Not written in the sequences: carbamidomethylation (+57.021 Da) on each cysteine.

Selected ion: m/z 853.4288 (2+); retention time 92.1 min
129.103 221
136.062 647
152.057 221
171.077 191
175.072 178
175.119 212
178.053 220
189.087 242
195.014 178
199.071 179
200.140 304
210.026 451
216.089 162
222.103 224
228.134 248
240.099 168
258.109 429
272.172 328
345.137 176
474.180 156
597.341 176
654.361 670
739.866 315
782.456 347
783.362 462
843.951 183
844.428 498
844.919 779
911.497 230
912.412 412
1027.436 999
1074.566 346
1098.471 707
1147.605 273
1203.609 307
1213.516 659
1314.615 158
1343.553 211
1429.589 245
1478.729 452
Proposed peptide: QVFQEYEKGPEVPR
Assignment confidence: 0.99
PTMs: none
Elemental formula: C77H116N20O24
Error: -2.4 ppm
Bonds covered: 9 of 13
Source protein: Ribosomal RNA small subunit methyltransferase H (rsmH, P60485)
Order taken from the database: Q1-V2, F3-Q4, P10-V12
Assigned peaks:
844.919	prec-NH3(2+)
654.361	y6
844.428	prec-H2O(2+)
1478.729	y12
782.456	y7
1074.566	y9
272.172	y2
739.866	y12(2+)
1203.609	y10
200.140	a2
228.134	b2
911.497	y8
175.119	y1
597.341	y5
1314.615	y11-NH3

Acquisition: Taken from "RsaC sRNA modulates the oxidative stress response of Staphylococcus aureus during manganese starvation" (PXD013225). The sample derives from Staphylococcus aureus. Cytoplasmic protein extracts from cells grown 6 h, trypsin digestion, label-free spectral count nanoLC-MS/MS (TripleTOF 5600 or Q Exactive), in triplicate. Recorded for this sample: material: cytoplasmic proteins; method: label-free nanoLC-MS/MS. Digest: trypsin.